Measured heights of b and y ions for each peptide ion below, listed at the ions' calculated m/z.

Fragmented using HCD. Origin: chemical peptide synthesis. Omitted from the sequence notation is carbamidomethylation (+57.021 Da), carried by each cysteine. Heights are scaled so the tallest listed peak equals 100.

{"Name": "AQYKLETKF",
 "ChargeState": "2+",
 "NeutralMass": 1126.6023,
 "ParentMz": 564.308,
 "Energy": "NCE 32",
 "peak_mz": [166.086,200.103,294.181,363.166,383.229,395.229,464.761,481.769,524.271,528.790,604.345,637.356,733.388,765.451,834.436,928.514,962.531],
 "I": [23.0,100.0,24.0,15.0,3.0,24.0,15.0,5.0,12.0,7.0,15.0,26.0,21.0,24.0,15.0,55.0,3.0],
 "annotation": ["y1","b2","y2","b3","y6^2","y3","y7^2","b8^2","y4","y8^2","b5","y5","b6","y6","b7","y7","b8"]}

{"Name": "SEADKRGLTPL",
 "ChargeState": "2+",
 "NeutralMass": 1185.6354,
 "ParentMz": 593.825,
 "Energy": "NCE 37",
 "peak_mz": [217.082,229.155,288.119,330.202,392.756,403.146,479.751,485.788,528.278,550.309,656.409,784.504,857.448,899.531,958.495,970.568],
 "I": [53.0,100.0,3.0,6.0,3.0,2.0,2.0,4.0,3.0,2.0,3.0,13.0,6.0,6.0,9.0,13.0],
 "annotation": ["b2","y2","b3","y3","y7^2","b4","b9^2","y9^2","b10^2","y10^2","y6","y7","b8","y8","b9","y9"]}

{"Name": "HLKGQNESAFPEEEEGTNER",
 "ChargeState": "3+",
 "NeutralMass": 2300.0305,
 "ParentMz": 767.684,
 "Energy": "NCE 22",
 "peak_mz": [175.119,251.150,404.209,418.204,447.725,483.244,556.778,576.274,595.252,605.304,668.786,705.316,734.347,798.868,807.411,834.359,863.389,963.401,965.480,1025.951,1063.967,1082.493,1092.444,1112.548,1189.497,1336.565,1407.602],
 "I": [3.9,3.9,1.3,2.6,3.9,22.4,51.3,11.8,100.0,3.9,27.6,10.5,7.9,7.9,2.6,10.5,5.3,11.8,15.8,3.9,2.6,2.6,10.5,43.4,86.9,10.5,2.6],
 "annotation": ["y1","b2","b7^2","y3","b8^2","b9^2","b10^2","y5","y10^2","b11^2","y11^2","y6","b13^2","b14^2","b7","y7","b15^2","y8","b9","y18^2","b19^2","y19^2","y9","b10","y10","y11","y12"]}

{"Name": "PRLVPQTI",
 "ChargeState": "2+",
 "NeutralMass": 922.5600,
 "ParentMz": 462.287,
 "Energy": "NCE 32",
 "peak_mz": [132.102,233.150,233.660,254.161,282.187,346.216,367.245,396.740,458.261,466.314,563.366,691.425,792.473],
 "I": [31.0,35.0,6.0,12.0,21.0,16.0,10.0,7.0,10.0,100.0,5.0,83.0,14.0],
 "annotation": ["y1","y2","b4^2","b2","b5^2","b6^2","b3","b7^2","y4","b4","b5","b6","b7"]}

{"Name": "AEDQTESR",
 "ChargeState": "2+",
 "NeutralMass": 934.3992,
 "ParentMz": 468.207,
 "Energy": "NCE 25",
 "peak_mz": [175.119,201.087,262.151,310.654,316.114,368.167,391.194,432.688,444.173,492.241,620.300,735.327,864.369],
 "I": [3.0,46.0,12.0,2.0,9.0,6.0,12.0,4.0,2.0,30.0,18.0,100.0,4.0],
 "annotation": ["y1","b2","y2","y5^2","b3","y6^2","y3","y7^2","b4","y4","y5","y6","y7"]}

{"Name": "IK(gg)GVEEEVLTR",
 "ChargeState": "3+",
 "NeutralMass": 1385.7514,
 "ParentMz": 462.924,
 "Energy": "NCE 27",
 "peak_mz": [175.119,195.129,244.663,276.167,321.184,356.229,385.706,389.251,413.251,450.227,488.319,512.319,617.362,637.341,641.362,746.404,770.404,875.447,899.447,998.515],
 "I": [9.0,3.0,8.0,33.0,3.0,5.0,4.0,100.0,2.0,4.0,65.0,18.0,30.0,4.0,26.0,11.0,26.0,1.0,31.0,4.0],
 "annotation": ["y1","y3^2","y4^2","y2","b5^2","b2","b6^2","y3","b3","b7^2","y4","b4","y5","y10^2","b5","y6","b6","y7","b7","b8"]}

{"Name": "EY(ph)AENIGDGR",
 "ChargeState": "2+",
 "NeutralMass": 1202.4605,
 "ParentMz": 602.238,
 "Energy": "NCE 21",
 "peak_mz": [175.119,232.140,347.167,373.080,404.189,444.117,517.273,573.159,631.316,687.202,760.358,800.286,831.396,972.335],
 "I": [1.0,13.0,8.0,8.0,100.0,2.0,21.0,4.0,25.0,3.0,10.0,10.0,13.0,2.0],
 "annotation": ["y1","y2","y3","b2","y4","b3","y5","b4","y6","b5","y7","b6","y8","b8"]}

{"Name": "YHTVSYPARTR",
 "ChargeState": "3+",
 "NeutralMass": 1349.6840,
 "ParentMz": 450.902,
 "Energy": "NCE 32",
 "peak_mz": [175.119,276.167,300.682,301.130,382.214,402.177,425.730,475.264,525.788,594.318,600.358,763.421,850.453],
 "I": [10.0,1.0,7.0,48.0,5.0,3.0,14.0,27.0,100.0,7.0,10.0,2.0,6.0],
 "annotation": ["y1","y2","y5^2","b2","y6^2","b3","y7^2","y8^2","y9^2","y10^2","y5","y6","y7"]}

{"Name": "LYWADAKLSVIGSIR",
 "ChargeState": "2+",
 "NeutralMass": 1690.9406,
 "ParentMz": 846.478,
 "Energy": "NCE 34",
 "peak_mz": [175.119,277.155,288.203,375.235,432.257,463.234,486.814,522.332,534.271,545.341,579.846,615.364,644.409,649.298,708.404,720.335,731.441,789.936,844.525,848.430,961.514,972.620,1043.657,1158.684,1229.721,1415.801],
 "I": [15.0,30.0,4.0,5.0,23.0,21.0,2.0,9.0,14.0,19.0,6.0,21.0,16.0,10.0,62.0,7.0,76.0,21.0,100.0,6.0,7.0,57.0,56.0,69.0,65.0,26.0],
 "annotation": ["y1","b2","y2","y3","y4","b3","y9^2","y10^2","b4","y5","y11^2","y12^2","y6","b5","y13^2","b6","y7","y14^2","y8","b7","b8","y9","y10","y11","y12","y13"]}

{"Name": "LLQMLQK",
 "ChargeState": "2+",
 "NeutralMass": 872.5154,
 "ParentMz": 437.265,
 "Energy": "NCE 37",
 "peak_mz": [147.113,227.175,275.171,355.234,388.255,486.274,519.296,647.354,760.439],
 "I": [63.6,41.8,90.9,23.6,100.0,14.6,72.7,50.9,36.4],
 "annotation": ["y1","b2","y2","b3","y3","b4","y4","y5","y6"]}

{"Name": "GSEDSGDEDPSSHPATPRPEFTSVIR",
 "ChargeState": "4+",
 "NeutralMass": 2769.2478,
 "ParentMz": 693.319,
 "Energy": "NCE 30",
 "peak_mz": [145.061,175.119,274.103,389.130,476.162,490.940,536.627,565.637,594.648,601.338,626.999,651.862,665.341,687.380,708.355,735.907,746.698,765.705,794.716,804.436,833.058,847.952,876.072,891.468,892.280,939.995,948.515,997.508,1062.029],
 "I": [14.1,5.4,4.3,12.0,6.5,3.3,3.3,2.2,3.3,7.6,100.0,6.5,22.8,4.3,20.7,87.0,18.5,51.1,47.8,13.0,33.7,8.7,6.5,7.6,1.1,47.8,2.2,7.6,3.3],
 "annotation": ["b2","y1","b3","b4","b5","y13^3","y14^3","y15^3","y16^3","y10^2","y17^3","y11^2","y18^3","y12^2","y19^3","y13^2","y20^3","y21^3","y22^3","y14^2","y23^3","y15^2","y24^3","y16^2","b9","y17^2","y8","y18^2","y19^2"]}

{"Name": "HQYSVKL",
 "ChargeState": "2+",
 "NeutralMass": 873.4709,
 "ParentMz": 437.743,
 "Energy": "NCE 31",
 "peak_mz": [132.102,258.614,260.197,266.125,359.265,429.188,446.297,516.220,609.361,615.289,737.419,743.383],
 "I": [20.0,3.0,48.0,100.0,5.0,44.0,7.0,50.0,8.0,28.0,6.0,4.0],
 "annotation": ["y1","b4^2","y2","b2","y3","b3","y4","b4","y5","b5","y6","b6"]}

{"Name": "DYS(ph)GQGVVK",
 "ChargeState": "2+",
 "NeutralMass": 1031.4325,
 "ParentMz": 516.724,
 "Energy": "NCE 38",
 "peak_mz": [147.113,246.181,279.098,345.250,402.271,530.330,587.351,754.349],
 "I": [100.0,76.0,14.0,11.0,64.0,8.0,45.0,24.0],
 "annotation": ["y1","y2","b2","y3","y4","y5","y6","y7"]}